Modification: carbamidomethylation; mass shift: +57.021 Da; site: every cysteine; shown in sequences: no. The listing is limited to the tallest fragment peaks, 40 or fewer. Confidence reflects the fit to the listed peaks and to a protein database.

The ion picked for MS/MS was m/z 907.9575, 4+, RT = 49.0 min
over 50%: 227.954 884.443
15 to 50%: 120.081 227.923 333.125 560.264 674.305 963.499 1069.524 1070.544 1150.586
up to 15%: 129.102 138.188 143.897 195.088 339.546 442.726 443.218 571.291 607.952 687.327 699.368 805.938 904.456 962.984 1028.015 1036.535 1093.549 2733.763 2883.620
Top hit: VFN[+0.9840]GSGKPIDRGPAVLAEDFLDIM[+15.9949]GQPINPQCR
Probability: 75%
Alternative assignments: another sequence or form (25%)
Measured neutral mass: 3627.801 Da
Peak identities: 560.264 y4+, 674.305 y5+, 884.443 y7+, 442.726 y7++, 1069.524 y9+, 699.368 b14++, 1036.535 b20++, 1150.586 b22++, 1028.015 b20-NH3++, 333.125 M[+15.9949]GQ internal, 120.081 immonium F

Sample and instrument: Species listed for the study: Mus musculus and Heterocephalus glaber. Tissue homogenized in RIPA, SDS-PAGE, gel bands (22-65 kDa) excised, reduced, alkylated, trypsin digested, StageTip cleanup; nanoLC C18 on Orbitrap Exploris 480 with FAIMS (-40/-60 V), DDA top 12. Protein digestion was performed with trypsin. These are HCD spectra acquired on Orbitrap Exploris 480.